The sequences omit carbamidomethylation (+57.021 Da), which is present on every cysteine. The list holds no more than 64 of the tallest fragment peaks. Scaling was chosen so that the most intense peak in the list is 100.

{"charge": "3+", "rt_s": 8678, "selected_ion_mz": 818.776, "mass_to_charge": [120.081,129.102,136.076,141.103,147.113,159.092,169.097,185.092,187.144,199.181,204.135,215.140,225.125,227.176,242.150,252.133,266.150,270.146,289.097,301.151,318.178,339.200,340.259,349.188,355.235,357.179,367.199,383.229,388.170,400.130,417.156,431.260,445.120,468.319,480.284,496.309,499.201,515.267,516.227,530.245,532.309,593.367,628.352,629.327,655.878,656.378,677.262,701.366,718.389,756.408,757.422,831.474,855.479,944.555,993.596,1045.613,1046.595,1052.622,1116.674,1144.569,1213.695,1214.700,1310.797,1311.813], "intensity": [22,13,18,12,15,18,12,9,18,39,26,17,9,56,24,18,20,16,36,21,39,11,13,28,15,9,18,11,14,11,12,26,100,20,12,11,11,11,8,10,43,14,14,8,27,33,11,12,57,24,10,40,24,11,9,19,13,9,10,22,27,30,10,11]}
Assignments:
  147.113 y1 +K
  204.135 y2 +G
  318.178 y3 +N
  431.260 y4 +L
  532.309 y5 +T
  718.389 y6 +W
  831.474 y7 +I
  944.555 y8 +I
  1045.613 y9 +T
  1213.695 y11 +PA
  655.878 y12²⁺ +P
  227.176 b2 +LL
  340.259 b3 +L
  468.319 b4 +Q
  628.352 b5 +C
  756.408 b6 +Q
  855.479 b7 +V
  1144.569 b10 +SSD
  129.102 y1-H2O
  301.151 y3-NH3
  701.366 y6-NH3
  199.181 a2
  141.103 int PA-CO
  169.097 int PA
  187.144 int TI-CO
  215.140 int TI
  242.150 int LQ
  252.133 int PAT-H2O
  266.150 int PPA
  270.146 int PAT
  289.097 int QC
  355.235 int LLQ
  367.199 int PPAT
  383.229 int PATI
  417.156 int QCQ
  480.284 int PPATI
  515.267 int LLQC
  516.227 int QCQV
  593.367 int PPATII
  159.092 immonium W
  656.378 y12²⁺ 13C
  1214.700 y11 13C
Sequence: LLLQCQVSSDPPATIIWTLNGK
P(correct): 99%
Modifications: only the fixed ones; Calculated monoisotopic mass: 2453.2988 Da; Matched intensity: 73%; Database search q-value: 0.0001; Protein match: Myosin light chain kinase, smooth muscle (MYLK, Q15746); Protein positions: 1115-1136; Precursor neutral mass: 2453.306 Da; Order not fixed by the main ion series: S8-D10, P12-A13

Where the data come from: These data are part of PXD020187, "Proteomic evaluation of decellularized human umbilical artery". The specimen is from Homo sapiens. Protein cleavage by trypsin. These are HCD spectra acquired on LTQ.